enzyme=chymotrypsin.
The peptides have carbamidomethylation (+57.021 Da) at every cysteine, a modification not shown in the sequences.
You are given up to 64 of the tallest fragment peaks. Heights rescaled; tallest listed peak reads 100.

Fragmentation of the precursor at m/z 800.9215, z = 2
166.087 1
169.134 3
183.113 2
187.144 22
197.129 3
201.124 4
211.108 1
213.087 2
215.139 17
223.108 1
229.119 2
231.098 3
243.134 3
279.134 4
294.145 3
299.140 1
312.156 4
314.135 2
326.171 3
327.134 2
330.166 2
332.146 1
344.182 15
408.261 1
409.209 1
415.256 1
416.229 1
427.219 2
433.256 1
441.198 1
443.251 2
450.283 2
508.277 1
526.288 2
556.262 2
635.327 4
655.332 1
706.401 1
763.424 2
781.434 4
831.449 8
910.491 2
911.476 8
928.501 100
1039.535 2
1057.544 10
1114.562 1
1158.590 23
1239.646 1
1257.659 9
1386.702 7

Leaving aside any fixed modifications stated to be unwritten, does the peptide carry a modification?
The answer is no.

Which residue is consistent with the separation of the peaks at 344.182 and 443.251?
The match is valine (V): gap 99.069, residue mass 99.068.

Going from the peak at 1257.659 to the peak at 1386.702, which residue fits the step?
The separation is 129.043, consistent with glutamate (E) at residue mass 129.043.

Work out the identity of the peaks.
- y1+, 166.087
- internal-VT-H2O, 183.113
- a2+, 187.144
- b2-H2O+, 197.129
- internal-VT, 201.124
- internal-EV-H2O, 211.108
- internal-TE-H2O, 213.087
- b2+, 215.139
- y2+, 223.108
- internal-EV, 229.119
- internal-TE, 231.098
- internal-LE, 243.134
- internal-EVT-H2O, 312.156
- b3-H2O+, 326.171
- internal-EVT, 330.166
- b3+, 344.182
- a4+, 415.256
- y8++, 416.229
- internal-VTEP, 427.219
- b4+, 443.251
- internal-PPVR, 450.283
- b5-H2O+, 526.288
- y6+, 635.327
- b6-H2O+, 655.332
- y8+, 831.449
- y9-NH3+, 911.476
- y9+, 928.501
- y10-H2O+, 1039.535
- y10+, 1057.544
- y11+, 1158.590
- y12-H2O+, 1239.646
- y12+, 1257.659
- y13+, 1386.702

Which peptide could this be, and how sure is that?
TLEVTEPPVRQAGGF [high, 99%]

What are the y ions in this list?
y1, y2, y6, y8, y9, y10, y11, y12 and y13.